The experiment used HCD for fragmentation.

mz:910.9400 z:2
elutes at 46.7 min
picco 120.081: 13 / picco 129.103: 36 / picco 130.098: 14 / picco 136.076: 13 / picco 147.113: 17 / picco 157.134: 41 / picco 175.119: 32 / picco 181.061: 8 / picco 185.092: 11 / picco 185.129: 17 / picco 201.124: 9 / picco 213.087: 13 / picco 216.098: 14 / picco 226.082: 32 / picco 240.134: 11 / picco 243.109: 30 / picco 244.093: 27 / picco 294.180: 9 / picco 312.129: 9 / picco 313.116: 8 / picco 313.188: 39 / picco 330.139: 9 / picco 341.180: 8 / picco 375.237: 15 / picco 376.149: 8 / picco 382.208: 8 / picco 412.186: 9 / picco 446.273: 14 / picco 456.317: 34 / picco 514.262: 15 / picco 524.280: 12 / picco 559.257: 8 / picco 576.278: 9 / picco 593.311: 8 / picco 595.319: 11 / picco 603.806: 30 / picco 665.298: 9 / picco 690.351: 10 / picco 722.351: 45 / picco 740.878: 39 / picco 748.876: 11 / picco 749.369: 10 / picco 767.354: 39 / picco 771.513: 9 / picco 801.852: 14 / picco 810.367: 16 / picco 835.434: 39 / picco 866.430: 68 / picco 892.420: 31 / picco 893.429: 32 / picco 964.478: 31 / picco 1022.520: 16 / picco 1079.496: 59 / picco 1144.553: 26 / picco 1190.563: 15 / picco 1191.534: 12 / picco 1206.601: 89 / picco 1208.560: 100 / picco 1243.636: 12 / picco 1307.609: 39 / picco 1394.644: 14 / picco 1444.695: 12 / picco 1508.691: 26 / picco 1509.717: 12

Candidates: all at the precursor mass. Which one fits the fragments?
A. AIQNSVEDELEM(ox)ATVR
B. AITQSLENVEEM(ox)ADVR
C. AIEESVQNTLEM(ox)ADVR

Answer A: AIQNSVEDELEM(ox)ATVR. Matches (b and y ions) = 14 for A, 2 for B and 2 for C.

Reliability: 0.99
Assignments:
1079.496,y9
722.351,y6
157.134,a2
313.188,b3
1307.609,y11
835.434,y7
175.119,y1
964.478,y8
243.109,int QN
1144.553,y10-CH4SO
1508.691,y13
185.129,b2
810.367,y14-NH3^2
514.262,b5
375.237,y3
1394.644,y12
446.273,y4
1444.695,y13-CH4SO
595.319,b6-H2O
330.139,int QNS
201.124,int TV
312.129,int QNS-H2O
576.278,y5-NH3
593.311,y5